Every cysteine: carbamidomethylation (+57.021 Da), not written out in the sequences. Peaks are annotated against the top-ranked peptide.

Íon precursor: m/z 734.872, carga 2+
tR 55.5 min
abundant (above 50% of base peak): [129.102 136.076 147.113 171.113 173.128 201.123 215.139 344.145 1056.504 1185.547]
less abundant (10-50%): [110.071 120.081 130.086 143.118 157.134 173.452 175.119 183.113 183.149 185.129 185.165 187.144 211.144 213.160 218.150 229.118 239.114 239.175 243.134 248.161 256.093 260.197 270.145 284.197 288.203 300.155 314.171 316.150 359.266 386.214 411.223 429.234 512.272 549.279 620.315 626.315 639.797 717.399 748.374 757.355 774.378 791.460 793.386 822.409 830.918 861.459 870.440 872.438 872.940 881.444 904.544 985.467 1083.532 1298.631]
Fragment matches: 129.102 [y1-H2O]; 130.086 [y1-NH3]; 136.076 [imm. Y]; 143.118 [a2]; 147.113 [y1]; 171.113 [b2]; 248.161 [y2]; 284.197 [b3]; 300.155 [int ADI]; 314.171 [int AIE]; 411.223 [y3]; 512.272 [y4]; 626.315 [y5]; 757.355 [y6]; 870.440 [y7]; 985.467 [y8]; 1056.504 [y9]; 1185.547 [y10]; 1298.631 [y11]
Best hit: VAIEADIMNTYTK [0.99]
Elemental formula: C64H105N15O22S | Monoisotopic mass: 1467.7279 Da | Source protein: Isocitrate dehydrogenase [NADP] (icd, A0AA86ANI6) | Location: 315-327 | Taxon: Sulfurospirillum multivorans | Precursor neutral mass: 1467.729 Da

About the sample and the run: The study's record names Sulfurospirillum multivorans and Sulfurospirillum cavolei NBRC 109482. The sample: material: cells; extract: crude extract, short SDS gel cleanup. Cleaved with trypsin. Instrument and fragmentation method: Orbitrap Fusion, HCD.